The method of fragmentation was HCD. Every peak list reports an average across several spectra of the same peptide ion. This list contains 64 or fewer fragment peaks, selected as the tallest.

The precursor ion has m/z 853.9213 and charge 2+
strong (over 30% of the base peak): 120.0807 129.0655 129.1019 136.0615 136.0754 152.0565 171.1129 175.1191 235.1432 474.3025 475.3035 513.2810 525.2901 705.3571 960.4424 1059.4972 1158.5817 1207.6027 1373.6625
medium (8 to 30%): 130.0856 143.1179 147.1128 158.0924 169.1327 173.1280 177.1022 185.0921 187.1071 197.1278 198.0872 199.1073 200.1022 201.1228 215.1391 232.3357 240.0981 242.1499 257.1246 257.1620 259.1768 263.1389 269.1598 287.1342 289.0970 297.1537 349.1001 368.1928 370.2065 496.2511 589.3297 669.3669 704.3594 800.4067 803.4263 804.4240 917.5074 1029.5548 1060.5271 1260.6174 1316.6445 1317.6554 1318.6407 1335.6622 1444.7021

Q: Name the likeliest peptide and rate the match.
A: VYAGGTVVC(cam)MGVPSGPR
Certainty: 0.99

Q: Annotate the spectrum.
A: 175.1191 is y1, 513.2810 is y5, 669.3669 is y7, 800.4067 is y8, 960.4424 is y9, 1059.4972 is y10, 1158.5817 is y11, 1316.6445 is y13, 1373.6625 is y14, 1444.7021 is y15, 263.1389 is b2, 158.0924 is y1-NH3, 496.2511 is y5-NH3, 235.1432 is a2, 287.1342 is AGGT internal, 349.1001 is C(cam)MG internal, 136.0754 is imm(Y), 1317.6554 is y13 iso1, 1318.6407 is y13 iso2

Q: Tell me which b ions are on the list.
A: b2.